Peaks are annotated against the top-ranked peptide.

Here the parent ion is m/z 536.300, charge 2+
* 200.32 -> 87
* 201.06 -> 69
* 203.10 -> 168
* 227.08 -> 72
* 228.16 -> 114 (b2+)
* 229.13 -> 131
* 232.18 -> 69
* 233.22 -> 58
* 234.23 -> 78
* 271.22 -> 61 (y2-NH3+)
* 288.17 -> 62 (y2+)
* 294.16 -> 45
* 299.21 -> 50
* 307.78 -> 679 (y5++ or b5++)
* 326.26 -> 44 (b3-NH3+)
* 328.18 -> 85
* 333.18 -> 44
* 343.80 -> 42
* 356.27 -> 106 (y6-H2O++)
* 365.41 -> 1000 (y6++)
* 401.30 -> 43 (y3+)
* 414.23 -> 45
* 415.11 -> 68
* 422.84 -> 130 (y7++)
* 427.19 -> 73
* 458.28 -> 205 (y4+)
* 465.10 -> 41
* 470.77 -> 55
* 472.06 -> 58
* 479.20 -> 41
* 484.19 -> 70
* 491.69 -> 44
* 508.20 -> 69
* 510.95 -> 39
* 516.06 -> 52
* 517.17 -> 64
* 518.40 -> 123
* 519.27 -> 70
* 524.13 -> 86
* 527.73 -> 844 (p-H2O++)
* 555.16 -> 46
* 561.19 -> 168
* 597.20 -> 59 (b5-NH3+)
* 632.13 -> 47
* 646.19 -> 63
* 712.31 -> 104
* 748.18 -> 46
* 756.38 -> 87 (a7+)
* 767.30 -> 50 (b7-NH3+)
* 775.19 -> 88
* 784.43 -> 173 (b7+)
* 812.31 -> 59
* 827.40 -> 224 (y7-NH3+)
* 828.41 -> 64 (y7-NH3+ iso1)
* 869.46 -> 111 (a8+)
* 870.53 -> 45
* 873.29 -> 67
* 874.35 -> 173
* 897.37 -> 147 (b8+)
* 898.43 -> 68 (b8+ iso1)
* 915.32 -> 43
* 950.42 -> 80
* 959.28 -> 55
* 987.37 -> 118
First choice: NLDDRGIIR, firm
Mods: none | Formula: C44H78N16O15 | Calculated mass: 1070.5833 Da | Bond coverage: 6 of 8 | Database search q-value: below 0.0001 | Protein match: DNA-directed RNA polymerase subunit beta (rpoB, P37870) | Location: 823-831 | Organism: Bacillus subtilis | Measured neutral mass: 1070.585 Da

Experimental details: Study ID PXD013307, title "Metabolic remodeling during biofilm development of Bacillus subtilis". Derived from Bacillus subtilis subsp. subtilis NCIB 3610 = ATCC 6051 = DSM 10. The proteins underwent trypsin digestion. Method used for fragmentation: HCD. Fragment m/z values are accurate only to about 0.5.